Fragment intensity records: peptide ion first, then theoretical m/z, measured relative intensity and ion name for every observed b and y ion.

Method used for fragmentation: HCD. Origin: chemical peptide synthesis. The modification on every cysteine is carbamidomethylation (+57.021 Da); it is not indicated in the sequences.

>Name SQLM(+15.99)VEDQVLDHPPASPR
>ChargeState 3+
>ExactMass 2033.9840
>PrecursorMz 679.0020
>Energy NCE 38
mass | rel. int. | label
:-: | :-: | :-:
175.119 | 6 | y1
216.098 | 56 | b2
264.150 | 3 | y5^2+
272.172 | 7 | y2
312.677 | 14 | y6^2+
329.182 | 12 | b3
359.204 | 6 | y3
381.206 | 5 | y7^2+
430.241 | 4 | y4
476.217 | 3 | b4
527.294 | 27 | y5
544.796 | 2 | y10^2+
608.825 | 4 | y11^2+
624.346 | 100 | y6
666.339 | 4 | y12^2+
730.860 | 7 | y13^2+
761.405 | 46 | y7
780.394 | 7 | y14^2+
876.432 | 14 | y8
989.516 | 15 | y9
1088.585 | 6 | y10
1216.643 | 1 | y11
1331.670 | 3 | y12
1460.713 | 2 | y13
END

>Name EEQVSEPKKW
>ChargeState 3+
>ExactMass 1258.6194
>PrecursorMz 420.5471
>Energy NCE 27
mass | rel. int. | label
:-: | :-: | :-:
205.097 | 7 | y1
259.092 | 3 | b2
279.674 | 30 | y4^2+
333.192 | 11 | y2
344.195 | 2 | y5^2+
387.151 | 2 | b3
387.711 | 100 | y6^2+
437.245 | 61 | y7^2+
461.287 | 3 | y3
501.274 | 15 | y8^2+
528.272 | 2 | b9^2+
558.340 | 55 | y4
565.796 | 4 | y9^2+
687.382 | 5 | y5
774.414 | 16 | y6
873.483 | 1 | y7
END

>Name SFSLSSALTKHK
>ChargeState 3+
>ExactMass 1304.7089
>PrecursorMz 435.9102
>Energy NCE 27
mass | rel. int. | label
:-: | :-: | :-:
147.113 | 6 | y1
235.108 | 22 | b2
284.172 | 9 | y2
322.140 | 4 | b3
349.221 | 2 | y6^2+
392.737 | 4 | y7^2+
412.267 | 2 | y3
436.253 | 32 | y8^2+
492.795 | 14 | y9^2+
513.314 | 8 | y4
536.311 | 100 | y10^2+
609.846 | 6 | y11^2+
626.398 | 8 | y5
697.436 | 6 | y6
784.468 | 9 | y7
871.500 | 25 | y8
END

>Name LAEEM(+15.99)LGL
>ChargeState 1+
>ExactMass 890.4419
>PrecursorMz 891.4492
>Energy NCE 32
mass | rel. int. | label
:-: | :-: | :-:
132.102 | 3 | y1
185.128 | 56 | b2
189.123 | 8 | y2
302.207 | 18 | y3
314.171 | 50 | b3
443.214 | 74 | b4
449.243 | 34 | y4
578.285 | 6 | y5
590.249 | 100 | b5
703.333 | 18 | b6
760.355 | 16 | b7
778.365 | 4 | y7
END

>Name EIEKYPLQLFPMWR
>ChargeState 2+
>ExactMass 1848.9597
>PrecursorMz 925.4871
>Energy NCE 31
mass | rel. int. | label
:-: | :-: | :-:
175.119 | 7 | y1
243.134 | 6 | b2
372.177 | 7 | b3
500.271 | 7 | b4
589.292 | 19 | y4
594.323 | 5 | y9^2+
663.335 | 27 | b5
675.855 | 5 | y10^2+
736.360 | 10 | y5
739.902 | 5 | y11^2+
804.424 | 5 | y12^2+
849.444 | 7 | y6
977.503 | 5 | y7
1090.587 | 4 | y8
1187.639 | 100 | y9
1350.703 | 22 | y10
1478.798 | 2 | y11
1607.840 | 1 | y12
END

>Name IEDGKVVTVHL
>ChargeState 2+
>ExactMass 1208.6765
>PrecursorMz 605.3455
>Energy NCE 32
mass | rel. int. | label
:-: | :-: | :-:
132.102 | 6 | y1
243.134 | 35 | b2
269.161 | 100 | y2
358.161 | 16 | b3
368.229 | 12 | y3
415.182 | 4 | b4
426.769 | 16 | y8^2+
469.277 | 26 | y4
484.282 | 46 | y9^2+
539.798 | 50 | b10^2+
543.277 | 14 | b5
548.803 | 56 | y10^2+
568.345 | 31 | y5
642.346 | 22 | b6
667.414 | 40 | y6
741.414 | 19 | b7
795.509 | 8 | y7
842.462 | 14 | b8
852.530 | 22 | y8
941.530 | 49 | b9
967.557 | 48 | y9
1078.589 | 5 | b10
1096.600 | 20 | y10
END

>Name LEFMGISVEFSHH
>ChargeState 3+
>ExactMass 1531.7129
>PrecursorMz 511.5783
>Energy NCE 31
mass | rel. int. | label
:-: | :-: | :-:
156.077 | 100 | y1
243.134 | 44 | b2
293.136 | 13 | y2
380.168 | 16 | y3
421.693 | 9 | y7^2+
506.746 | 17 | y9^2+
527.236 | 34 | y4
572.266 | 12 | y10^2+
578.264 | 12 | b5
645.800 | 13 | y11^2+
656.279 | 50 | y5
755.347 | 23 | y6
842.379 | 60 | y7
955.463 | 8 | y8
1012.485 | 37 | y9
1143.525 | 11 | y10
END

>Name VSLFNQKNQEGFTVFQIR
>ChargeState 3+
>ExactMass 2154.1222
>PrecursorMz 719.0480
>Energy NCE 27
mass | rel. int. | label
:-: | :-: | :-:
175.119 | 12 | y1
187.108 | 29 | b2
288.203 | 9 | y2
300.192 | 14 | b3
331.703 | 2 | y5^2+
382.227 | 3 | y6^2+
416.262 | 16 | y3
447.260 | 8 | b4
455.761 | 4 | y7^2+
466.253 | 5 | b8^2+
530.283 | 13 | b9^2+
561.303 | 6 | b5
563.330 | 94 | y4
594.804 | 14 | b10^2+
623.315 | 13 | b11^2+
662.398 | 48 | y5
689.362 | 7 | b6
696.849 | 5 | b12^2+
733.891 | 24 | y12^2+
747.373 | 6 | b13^2+
763.446 | 100 | y6
797.920 | 14 | y13^2+
817.457 | 3 | b7
854.942 | 67 | y14^2+
910.515 | 27 | y7
928.476 | 82 | y15^2+
931.500 | 7 | b8
934.471 | 2 | b16^2+
967.536 | 91 | y8
985.018 | 29 | y16^2+
1028.534 | 32 | y17^2+
1059.558 | 6 | b9
1096.579 | 23 | y9
1188.601 | 6 | b10
1224.637 | 6 | y10
1245.622 | 6 | b11
1338.680 | 9 | y11
1392.691 | 2 | b12
1466.775 | 2 | y12
END

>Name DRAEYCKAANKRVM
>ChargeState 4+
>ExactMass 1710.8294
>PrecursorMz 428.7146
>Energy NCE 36
mass | rel. int. | label
:-: | :-: | :-:
150.058 | 21 | y1
236.611 | 3 | b4^2+
240.139 | 3 | y6^3+
249.127 | 7 | y2
267.165 | 4 | y4^2+
272.135 | 22 | b2
306.517 | 1 | y8^3+
318.143 | 2 | b5^2+
324.187 | 7 | y5^2+
343.172 | 30 | b3
359.705 | 11 | y6^2+
359.860 | 6 | y9^3+
395.224 | 31 | y7^2+
405.228 | 33 | y3
414.214 | 12 | y10^3+
459.271 | 42 | y8^2+
472.215 | 100 | b4
488.577 | 11 | b12^3+
497.724 | 14 | b8^2+
521.600 | 4 | b13^3+
533.243 | 7 | b9^2+
533.323 | 18 | y4
539.286 | 41 | y9^2+
590.264 | 3 | b10^2+
620.818 | 11 | y10^2+
635.278 | 26 | b5
647.366 | 13 | y5
654.312 | 1 | b11^2+
718.403 | 15 | y6
789.440 | 21 | y7
795.309 | 11 | b6
917.535 | 2 | y8
923.404 | 2 | b7
END